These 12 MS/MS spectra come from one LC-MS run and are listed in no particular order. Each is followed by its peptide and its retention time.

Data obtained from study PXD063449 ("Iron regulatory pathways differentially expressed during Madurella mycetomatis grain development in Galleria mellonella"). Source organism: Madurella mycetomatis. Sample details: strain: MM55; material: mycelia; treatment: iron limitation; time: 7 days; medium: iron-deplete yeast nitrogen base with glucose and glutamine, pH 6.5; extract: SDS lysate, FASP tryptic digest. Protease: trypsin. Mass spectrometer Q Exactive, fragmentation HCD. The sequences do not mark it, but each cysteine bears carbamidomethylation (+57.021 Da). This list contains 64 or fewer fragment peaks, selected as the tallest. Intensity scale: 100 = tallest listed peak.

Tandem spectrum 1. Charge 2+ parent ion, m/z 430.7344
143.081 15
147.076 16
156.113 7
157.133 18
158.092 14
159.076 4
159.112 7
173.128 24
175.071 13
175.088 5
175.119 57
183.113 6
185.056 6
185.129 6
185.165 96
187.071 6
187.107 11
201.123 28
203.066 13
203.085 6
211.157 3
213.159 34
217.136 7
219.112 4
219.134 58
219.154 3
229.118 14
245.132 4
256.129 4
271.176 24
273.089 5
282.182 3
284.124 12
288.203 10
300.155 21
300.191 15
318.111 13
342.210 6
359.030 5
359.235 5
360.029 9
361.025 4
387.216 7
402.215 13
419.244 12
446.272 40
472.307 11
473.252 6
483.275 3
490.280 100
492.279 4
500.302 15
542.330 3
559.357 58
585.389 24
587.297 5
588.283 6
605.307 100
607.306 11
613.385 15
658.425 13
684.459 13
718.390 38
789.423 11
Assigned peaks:
175.119  y1 +R
288.203  y2 +L
419.244  y3 +M
490.280  y4 +A
605.307  y5 +D
718.390  y6 +L
789.423  y7 +A
143.081  b2 +AA
158.092  y1-NH3
271.176  y2-NH3
402.215  y3-NH3
473.252  y4-NH3
587.297  y5-H2O
588.283  y5-NH3
300.155  ALD internal
318.111  DAM internal
Best candidate: AALDAMLR 99%
Eluted at 38.5 min

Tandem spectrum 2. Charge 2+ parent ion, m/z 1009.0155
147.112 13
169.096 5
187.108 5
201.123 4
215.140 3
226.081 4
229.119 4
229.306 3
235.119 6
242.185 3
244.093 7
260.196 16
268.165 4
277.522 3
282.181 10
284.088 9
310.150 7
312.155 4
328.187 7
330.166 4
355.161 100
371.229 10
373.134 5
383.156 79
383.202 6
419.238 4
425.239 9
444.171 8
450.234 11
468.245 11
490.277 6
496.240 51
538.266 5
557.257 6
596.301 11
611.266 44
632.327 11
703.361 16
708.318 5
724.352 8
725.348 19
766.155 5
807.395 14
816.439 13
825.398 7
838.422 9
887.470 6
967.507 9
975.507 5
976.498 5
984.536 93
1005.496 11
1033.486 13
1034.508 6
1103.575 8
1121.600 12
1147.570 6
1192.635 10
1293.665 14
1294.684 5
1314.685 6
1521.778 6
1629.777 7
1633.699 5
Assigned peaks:
147.112  y1 +K
260.196  y2 +L
632.327  y5 +NEE
703.361  y6 +A
816.439  y7 +L
887.470  y8 +A
984.536  y9 +P
1121.600  y10 +H
1192.635  y11 +A
1293.665  y12 +T
1521.778  y14 +DL
284.088  b3 +(-17.03)-QGD
383.156  b4 +V
496.240  b5 +L
611.266  b6 +D
724.352  b7 +L
825.398  b8 +T
1033.486  b10 +AH
1314.685  b13 +PAL
242.185  y2-H2O
371.229  y3-H2O
967.507  y9-NH3
1103.575  y10-H2O
807.395  b8-H2O
557.257  b11-NH3^2
355.161  a4
468.245  a5
1005.496  a10
169.096  PA internal
201.123  LD-CO internal
215.140  LT internal
226.081  NE-H2O internal
229.119  LD internal
235.119  HP internal
244.093  NE internal
282.181  PAL internal
310.150  TAH internal
312.155  DLT-H2O internal
328.187  DVL internal
330.166  DLT internal
373.134  NEE internal
419.238  HPAL internal
444.171  ANEE internal
596.301  PALANE internal
Best candidate: (-17.03)-QGDVLDLTAHPALANEELK 99%
Eluted at 66.7 min

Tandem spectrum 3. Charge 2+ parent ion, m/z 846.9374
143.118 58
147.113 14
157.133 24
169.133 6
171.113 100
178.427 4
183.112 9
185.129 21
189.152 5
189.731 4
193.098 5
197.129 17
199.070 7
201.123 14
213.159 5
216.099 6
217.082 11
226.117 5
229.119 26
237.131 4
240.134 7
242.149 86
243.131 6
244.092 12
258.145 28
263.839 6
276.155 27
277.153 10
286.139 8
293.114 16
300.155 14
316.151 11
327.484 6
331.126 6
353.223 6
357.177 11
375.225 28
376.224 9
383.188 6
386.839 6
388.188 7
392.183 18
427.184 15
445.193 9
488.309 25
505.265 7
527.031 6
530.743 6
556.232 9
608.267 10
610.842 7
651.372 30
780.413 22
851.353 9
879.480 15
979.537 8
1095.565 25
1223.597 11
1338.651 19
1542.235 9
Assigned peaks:
147.113  y1 +K
276.155  y2 +E
375.225  y3 +V
488.309  y4 +L
651.372  y5 +Y
780.413  y6 +E
879.480  y7 +V
1095.565  y9 +SE
1338.651  y11 +DQ
171.113  b2 +GL
242.149  b3 +A
258.145  y2-H2O
143.118  a2
157.133  LA-CO internal
185.129  LA internal
199.070  SE-H2O internal
201.123  LD-CO internal
213.159  LV internal
216.099  QS internal
217.082  SE internal
229.119  LD internal
244.092  DQ internal
277.153  YL internal
293.114  EY internal
300.155  ALD internal
316.151  SEV internal
331.126  DQS internal
357.177  LDQ internal
376.224  YLV internal
392.183  VEY internal
445.193  SEVE internal
505.265  VEYL internal
Best candidate: GLALDQSEVEYLVEK 99%
Eluted at 65.5 min

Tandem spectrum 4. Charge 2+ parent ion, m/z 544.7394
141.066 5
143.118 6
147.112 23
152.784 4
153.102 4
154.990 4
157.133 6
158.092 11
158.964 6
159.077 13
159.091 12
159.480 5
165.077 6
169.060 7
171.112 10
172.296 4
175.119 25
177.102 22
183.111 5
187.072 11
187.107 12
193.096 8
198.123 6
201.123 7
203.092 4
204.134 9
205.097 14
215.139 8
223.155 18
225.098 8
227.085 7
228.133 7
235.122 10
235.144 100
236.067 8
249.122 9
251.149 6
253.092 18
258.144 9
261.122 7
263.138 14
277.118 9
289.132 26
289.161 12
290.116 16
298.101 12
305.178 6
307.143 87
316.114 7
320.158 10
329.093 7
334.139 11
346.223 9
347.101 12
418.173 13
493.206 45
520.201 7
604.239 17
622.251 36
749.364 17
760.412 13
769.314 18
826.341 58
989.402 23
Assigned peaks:
147.112  y1 +K
307.143  y2 +C
493.206  y4 +GE
622.251  y5 +E
769.314  y6 +F
826.341  y7 +G
989.402  y8 +Y
263.138  b2 +VY
320.158  b3 +G
289.132  y2-H2O
290.116  y2-NH3
418.173  y3-H2O
604.239  y5-H2O
235.144  a2
159.077  EG-CO internal
169.060  EG-H2O internal
177.102  GF-CO internal
187.072  EG internal
205.097  GF internal
249.122  FE-CO internal
277.118  FE internal
298.101  EGE-H2O internal
316.114  EGE internal
329.093  GEC-H2O internal
334.139  GFE internal
347.101  GEC internal
Best candidate: VYGFEGECK 99%
Eluted at 26.3 min

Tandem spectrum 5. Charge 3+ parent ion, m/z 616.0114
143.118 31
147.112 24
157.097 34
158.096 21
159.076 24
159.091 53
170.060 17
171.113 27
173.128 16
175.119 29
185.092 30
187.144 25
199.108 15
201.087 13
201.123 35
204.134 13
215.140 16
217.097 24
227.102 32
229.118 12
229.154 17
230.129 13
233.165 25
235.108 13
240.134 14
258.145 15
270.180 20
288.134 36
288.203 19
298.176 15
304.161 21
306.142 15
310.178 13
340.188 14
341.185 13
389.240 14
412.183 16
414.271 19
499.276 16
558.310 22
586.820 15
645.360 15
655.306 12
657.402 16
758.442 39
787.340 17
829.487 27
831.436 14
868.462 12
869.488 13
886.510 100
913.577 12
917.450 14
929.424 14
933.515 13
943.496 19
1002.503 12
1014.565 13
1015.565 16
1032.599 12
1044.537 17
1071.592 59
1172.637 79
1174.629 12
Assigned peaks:
147.112  y1 +K
204.134  y2 +G
414.271  y4 +PL
657.402  y6 +SR
829.487  y8 +AT
886.510  y9 +G
1014.565  y10 +Q
1071.592  y11 +G
1172.637  y12 +T
586.820  y12^2
157.097  b2 +GV
270.180  b3 +I
869.488  y9-NH3
499.276  y10-NH3^2
240.134  SAV-H2O internal
258.145  SAV internal
288.134  FSA-H2O internal
306.142  FSA internal
1015.565  y10+i
Best candidate: GVIFSAVTGQGATSRPLGK 99%
Eluted at 40.0 min

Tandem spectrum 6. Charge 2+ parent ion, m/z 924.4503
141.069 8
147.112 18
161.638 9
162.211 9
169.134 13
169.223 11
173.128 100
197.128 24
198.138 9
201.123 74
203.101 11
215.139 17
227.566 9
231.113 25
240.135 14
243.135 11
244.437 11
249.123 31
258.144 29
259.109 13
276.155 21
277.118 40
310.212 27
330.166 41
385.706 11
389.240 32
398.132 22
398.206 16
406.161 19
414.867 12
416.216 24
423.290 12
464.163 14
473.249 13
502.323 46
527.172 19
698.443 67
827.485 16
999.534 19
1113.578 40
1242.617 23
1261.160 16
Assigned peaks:
147.112  y1 +K
276.155  y2 +E
389.240  y3 +L
502.323  y4 +L
698.443  y6 +PV
827.485  y7 +E
999.534  y9 +GD
1113.578  y11 +GG
1242.617  y12 +E
201.123  b2 +SI
330.166  b3 +E
258.144  y2-H2O
173.128  a2
169.134  PV-CO internal
197.128  PV internal
215.139  IE-CO internal
243.135  IE internal
249.123  EF-CO internal
259.109  EF-H2O internal
277.118  EF internal
310.212  PVL internal
406.161  EFE internal
Best candidate: SIEFEEGGGDEPVLLEK 99%
Eluted at 57.0 min

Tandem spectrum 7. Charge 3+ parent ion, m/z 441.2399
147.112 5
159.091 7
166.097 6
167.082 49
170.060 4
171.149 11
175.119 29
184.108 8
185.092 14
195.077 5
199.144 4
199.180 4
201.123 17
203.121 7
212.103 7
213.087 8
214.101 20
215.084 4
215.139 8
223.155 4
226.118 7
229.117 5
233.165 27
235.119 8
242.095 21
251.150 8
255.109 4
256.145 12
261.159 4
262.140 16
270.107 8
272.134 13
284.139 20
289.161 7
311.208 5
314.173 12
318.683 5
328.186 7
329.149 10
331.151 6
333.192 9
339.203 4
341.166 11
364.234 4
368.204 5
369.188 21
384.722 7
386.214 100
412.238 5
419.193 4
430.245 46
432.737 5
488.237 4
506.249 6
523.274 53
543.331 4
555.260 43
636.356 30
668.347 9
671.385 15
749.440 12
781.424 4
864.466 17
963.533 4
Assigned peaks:
175.119  y1 +R
289.161  y2 +N
386.214  y3 +P
523.274  y4 +H
262.140  y4^2
636.356  y5 +L
318.683  y5^2
749.440  y6 +I
864.466  y7 +D
432.737  y7^2
963.533  y8 +V
272.134  y2-NH3
368.204  y3-H2O
369.188  y3-NH3
506.249  y4-NH3
242.095  b2-H2O
341.166  b3-H2O
555.260  b5-H2O
668.347  b6-H2O
781.424  b7-H2O
171.149  VV-CO internal
184.108  PN-CO internal
199.144  VV internal
201.123  DI-CO internal
212.103  PN internal
223.155  LH-CO internal
229.117  DI internal
235.119  HP internal
251.150  LH internal
314.173  VVD internal
328.186  VDI internal
364.234  ILH internal
Best candidate: QMVVDILHPNR 99%
Likely interfering peptide: DPGAIPWK, charge 2, m/z 442.24; its peaks: y1 147.112, b2 213.087, b3 270.107, y2 333.192, y3 430.245, y4 543.331, y6 671.385
Eluted at 39.4 min

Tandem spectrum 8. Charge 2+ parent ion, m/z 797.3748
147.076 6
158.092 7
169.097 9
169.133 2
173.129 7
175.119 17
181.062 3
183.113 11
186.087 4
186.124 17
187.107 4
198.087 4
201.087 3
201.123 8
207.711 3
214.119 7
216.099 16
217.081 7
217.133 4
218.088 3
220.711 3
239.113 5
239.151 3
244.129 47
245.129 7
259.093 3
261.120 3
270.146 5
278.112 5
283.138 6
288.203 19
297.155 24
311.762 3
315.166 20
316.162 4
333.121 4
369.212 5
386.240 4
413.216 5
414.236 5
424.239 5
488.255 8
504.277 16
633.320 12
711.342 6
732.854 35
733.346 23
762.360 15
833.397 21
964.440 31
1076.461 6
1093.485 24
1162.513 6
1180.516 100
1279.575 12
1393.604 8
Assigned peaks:
175.119  y1 +R
288.203  y2 +L
504.277  y4 +SE
633.320  y5 +E
762.360  y6 +E
833.397  y7 +A
964.440  y8 +M
1093.485  y9 +E
1180.516  y10 +S
1279.575  y11 +V
201.123  b2 +VT
315.166  b3 +N
414.236  b4 +V
158.092  y1-NH3
1076.461  y9-NH3
1162.513  y10-H2O
183.113  b2-H2O
297.155  b3-H2O
173.129  a2
386.240  a4
169.097  VS-H2O internal
186.124  NV-CO internal
187.107  VS internal
198.087  TN-H2O internal
201.087  AE internal
214.119  NV internal
216.099  TN internal
217.081  SE internal
259.093  EE internal
Best candidate: VTNVSEMAEESELR 99%
Eluted at 36.9 min

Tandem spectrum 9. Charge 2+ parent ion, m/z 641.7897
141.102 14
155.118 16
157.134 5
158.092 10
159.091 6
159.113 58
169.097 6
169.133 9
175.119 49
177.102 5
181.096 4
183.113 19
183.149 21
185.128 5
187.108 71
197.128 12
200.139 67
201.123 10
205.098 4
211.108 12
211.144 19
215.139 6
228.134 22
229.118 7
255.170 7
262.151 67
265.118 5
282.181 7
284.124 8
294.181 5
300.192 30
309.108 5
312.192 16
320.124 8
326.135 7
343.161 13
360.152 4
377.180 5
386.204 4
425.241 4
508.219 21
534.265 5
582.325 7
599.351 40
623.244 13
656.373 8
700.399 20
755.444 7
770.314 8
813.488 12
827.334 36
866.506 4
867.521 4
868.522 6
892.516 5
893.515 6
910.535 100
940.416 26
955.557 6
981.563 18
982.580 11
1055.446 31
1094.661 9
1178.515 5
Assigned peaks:
175.119  y1 +R
262.151  y2 +S
377.180  y3 +D
508.219  y4 +M
623.244  y5 +D
770.314  y6 +F
827.334  y7 +G
940.416  y8 +L
1055.446  y9 +D
228.134  b2 +NI
343.161  b3 +D
158.092  y1-NH3
360.152  y3-NH3
211.108  b2-NH3
326.135  b3-NH3
200.139  a2
320.124  GFD internal
Best candidate: NIDLGFDMDSR 99%
Eluted at 57.5 min

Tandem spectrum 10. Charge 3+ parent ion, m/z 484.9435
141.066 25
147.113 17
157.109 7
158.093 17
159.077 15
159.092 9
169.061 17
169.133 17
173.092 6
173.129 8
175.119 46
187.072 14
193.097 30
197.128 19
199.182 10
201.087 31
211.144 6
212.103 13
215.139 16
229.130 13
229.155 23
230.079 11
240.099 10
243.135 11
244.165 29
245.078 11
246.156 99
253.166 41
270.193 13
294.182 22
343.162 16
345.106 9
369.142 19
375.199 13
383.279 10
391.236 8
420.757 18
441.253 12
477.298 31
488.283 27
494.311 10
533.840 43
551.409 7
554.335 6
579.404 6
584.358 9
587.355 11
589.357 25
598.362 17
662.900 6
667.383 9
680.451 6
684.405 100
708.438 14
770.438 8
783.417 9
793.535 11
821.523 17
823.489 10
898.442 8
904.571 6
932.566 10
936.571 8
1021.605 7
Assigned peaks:
175.119  y1 +R
246.156  y2 +A
375.199  y3 +E
488.283  y4 +L
587.355  y5 +V
294.182  y5^2
684.405  y6 +P
420.757  y7^2 +R
477.298  y8^2 +L
533.840  y9^2 +L
598.362  y10^2 +E
187.072  b2 +EG
157.109  y1-H2O
158.093  y1-NH3
229.130  y2-NH3
667.383  y6-NH3
936.571  y8-NH3
589.357  y10-H2O^2
169.061  b2-H2O
240.099  b3-H2O
369.142  b4-H2O
159.077  a2
169.133  PV-CO internal
173.092  AE-CO internal
197.128  PV internal
201.087  AE internal
215.139  EL-CO internal
243.135  EL internal
270.193  LR internal
383.279  LLR internal
Best candidate: EGAELLRPVLEAR 99%
Eluted at 43.6 min

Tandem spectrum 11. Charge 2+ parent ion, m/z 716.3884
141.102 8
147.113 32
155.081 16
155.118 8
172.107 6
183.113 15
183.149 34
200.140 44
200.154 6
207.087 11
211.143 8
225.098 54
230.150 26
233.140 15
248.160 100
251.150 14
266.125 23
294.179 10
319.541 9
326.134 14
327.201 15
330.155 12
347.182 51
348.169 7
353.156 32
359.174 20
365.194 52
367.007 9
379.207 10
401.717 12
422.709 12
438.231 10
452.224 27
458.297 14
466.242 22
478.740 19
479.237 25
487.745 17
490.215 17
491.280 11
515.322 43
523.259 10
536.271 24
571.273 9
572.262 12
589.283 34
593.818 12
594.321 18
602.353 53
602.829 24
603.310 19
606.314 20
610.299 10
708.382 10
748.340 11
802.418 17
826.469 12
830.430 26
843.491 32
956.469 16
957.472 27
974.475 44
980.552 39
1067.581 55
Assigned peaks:
147.113  y1 +K
248.160  y2 +T
458.297  y4 +PI
515.322  y5 +G
602.353  y6 +S
843.491  y8 +QI
980.552  y9 +H
1067.581  y10 +S
602.829  y11^2 +H
365.194  b3 +NLH
452.224  b4 +S
589.283  b5 +H
359.174  b6^2 +Q
830.430  b7 +I
974.475  b9 +SG
487.745  b9^2
536.271  b10^2 +P
230.150  y2-H2O
826.469  y8-NH3
593.818  y11-H2O^2
347.182  b3-H2O
348.169  b3-NH3
571.273  b5-H2O
572.262  b5-NH3
956.469  b9-H2O
478.740  b9-H2O^2
479.237  b9-NH3^2
200.140  a2
155.081  GP internal
183.149  PI-CO internal
207.087  HS-H2O internal
211.143  PI internal
225.098  HS internal
251.150  LH internal
266.125  HQ internal
353.156  SHQ internal
379.207  HQI internal
466.242  SHQI internal
490.215  HSHQ internal
Best candidate: NLHSHQISGPITK 99%
Eluted at 19.6 min

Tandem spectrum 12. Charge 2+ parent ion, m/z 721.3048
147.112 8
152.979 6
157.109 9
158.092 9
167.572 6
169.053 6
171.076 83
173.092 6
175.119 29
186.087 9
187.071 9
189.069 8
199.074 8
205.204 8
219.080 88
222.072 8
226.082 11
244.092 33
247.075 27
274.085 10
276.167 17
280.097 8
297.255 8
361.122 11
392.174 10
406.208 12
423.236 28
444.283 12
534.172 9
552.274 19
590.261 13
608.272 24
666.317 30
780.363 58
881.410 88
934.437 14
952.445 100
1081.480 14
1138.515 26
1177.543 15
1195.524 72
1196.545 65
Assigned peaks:
175.119  y1 +R
276.167  y2 +T
423.236  y3 +F
552.274  y4 +E
666.317  y5 +N
780.363  y6 +N
881.410  y7 +T
952.445  y8 +A
1081.480  y9 +E
1138.515  y10 +G
1195.524  y11 +G
247.075  b2 +DM
361.122  b4 +GG
157.109  y1-H2O
158.092  y1-NH3
406.208  y3-NH3
934.437  y8-H2O
219.080  a2
173.092  AT internal
187.071  GE internal
189.069  MG internal
226.082  NE-H2O internal
244.092  NE internal
Best candidate: DMGGEATNNEFTR 99%
Eluted at 27.6 min